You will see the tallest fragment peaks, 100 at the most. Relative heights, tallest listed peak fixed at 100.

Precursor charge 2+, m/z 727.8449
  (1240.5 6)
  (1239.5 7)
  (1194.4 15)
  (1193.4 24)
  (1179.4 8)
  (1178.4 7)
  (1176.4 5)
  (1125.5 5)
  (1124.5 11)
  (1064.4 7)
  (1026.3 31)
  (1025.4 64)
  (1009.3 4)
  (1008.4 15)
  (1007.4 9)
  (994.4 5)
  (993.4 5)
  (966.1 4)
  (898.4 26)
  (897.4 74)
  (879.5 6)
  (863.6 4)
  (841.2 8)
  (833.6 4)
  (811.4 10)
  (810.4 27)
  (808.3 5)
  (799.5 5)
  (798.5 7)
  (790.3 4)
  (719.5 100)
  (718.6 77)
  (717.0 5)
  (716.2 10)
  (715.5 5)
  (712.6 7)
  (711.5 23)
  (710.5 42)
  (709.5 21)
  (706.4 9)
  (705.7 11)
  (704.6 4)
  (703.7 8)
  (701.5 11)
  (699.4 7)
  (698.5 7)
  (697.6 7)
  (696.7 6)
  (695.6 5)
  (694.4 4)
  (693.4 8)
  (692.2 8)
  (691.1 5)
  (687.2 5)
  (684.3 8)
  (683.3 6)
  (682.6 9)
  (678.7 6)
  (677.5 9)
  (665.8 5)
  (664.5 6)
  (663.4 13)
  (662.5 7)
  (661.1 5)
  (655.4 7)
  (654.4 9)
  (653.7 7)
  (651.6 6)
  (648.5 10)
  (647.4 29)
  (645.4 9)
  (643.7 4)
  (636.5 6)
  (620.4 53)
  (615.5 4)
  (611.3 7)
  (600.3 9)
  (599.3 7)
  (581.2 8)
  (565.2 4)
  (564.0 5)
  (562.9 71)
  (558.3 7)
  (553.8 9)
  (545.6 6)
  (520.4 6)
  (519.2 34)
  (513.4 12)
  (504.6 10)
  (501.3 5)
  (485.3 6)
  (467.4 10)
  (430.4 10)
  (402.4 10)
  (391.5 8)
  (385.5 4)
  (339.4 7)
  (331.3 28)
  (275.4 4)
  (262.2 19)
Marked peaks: y2+ = 262.2; b3+ = 331.3; b4+ = 430.4; y4-H2O+ = 501.3; y8++ = 513.4; y4+ = 519.2; y4+ iso1 = 520.4; b5+ = 558.3; y9++ = 562.9; y10++ = 620.4; b6+ = 645.4; y5+ = 647.4; y5+ iso1 = 648.5; y11++ = 677.5; p-H2O++ = 718.6; b7-H2O+ = 790.3; b7+ = 808.3; y6+ = 810.4; y6+ iso1 = 811.4; y7-H2O+ = 879.5; y7+ = 897.4; y7+ iso1 = 898.4; y8+ = 1025.4; y8+ iso1 = 1026.3; b9+ = 1064.4; y9+ = 1124.5; y9+ iso1 = 1125.5; b10-NH3+ = 1176.4; b10+ = 1193.4; b10+ iso1 = 1194.4; y10+ = 1239.5; y10+ iso1 = 1240.5
Plausible peptides:
1) TNDVQSYKQESR (firm, 99%)
Mods: none; Mass error: -3.1 ppm; Intensity explained: 53%; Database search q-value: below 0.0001; Protein: Ig-like domain-containing protein (BEMITA_LOCUS3583, A0A9P0EYA0); Position in protein: 2111-2122; Measured neutral mass: 1453.675 Da

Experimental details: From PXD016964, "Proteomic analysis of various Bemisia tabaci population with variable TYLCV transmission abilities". The sample was prepared from Bemisia tabaci. The sample: material: whole adult insects; medium: cotton seedlings. Cleaved with trypsin. Analysis was carried out on LTQ Orbitrap Velos. Fragments were measured at unit resolution, so match them within 0.5 m/z.